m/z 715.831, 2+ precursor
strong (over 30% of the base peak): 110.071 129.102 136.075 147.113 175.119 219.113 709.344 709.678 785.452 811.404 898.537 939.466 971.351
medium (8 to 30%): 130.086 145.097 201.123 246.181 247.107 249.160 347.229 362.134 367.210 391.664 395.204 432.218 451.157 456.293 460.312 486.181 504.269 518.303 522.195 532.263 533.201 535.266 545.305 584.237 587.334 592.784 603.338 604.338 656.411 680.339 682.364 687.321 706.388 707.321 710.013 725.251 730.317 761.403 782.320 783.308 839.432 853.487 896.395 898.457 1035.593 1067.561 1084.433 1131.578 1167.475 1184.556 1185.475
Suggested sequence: [+26.0157]-GYDGNHGEDITVK
Confidence in the match: favoured
Could also be: none
Peaks accounted for: y1 at 147.113 | y2 at 246.181 | y3 at 347.229 | y4 at 460.312 | y7 at 761.403 | y8 at 898.457 | y10^2 at 535.266 | y11 at 1184.556 | y11^2 at 592.784 | b2 at 247.107 | b3 at 362.134 | b5 at 533.201 | b9 at 971.351 | b9^2 at 486.181 | b10 at 1084.433 | b11 at 1185.475 | y1-H2O at 129.102 | y1-NH3 at 130.086 | b11-H2O at 1167.475 | b11-H2O^2 at 584.237 | a2 at 219.113 | precursor-NH3^2 at 707.321 | Imm-H at 110.071 | Imm-Y at 136.075

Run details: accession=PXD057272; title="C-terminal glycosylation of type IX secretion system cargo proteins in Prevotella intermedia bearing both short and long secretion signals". Organism(s): Prevotella intermedia ATCC 25611 = DSM 20706. Digestion enzyme: trypsin. Analysis was carried out on Orbitrap Fusion Lumos.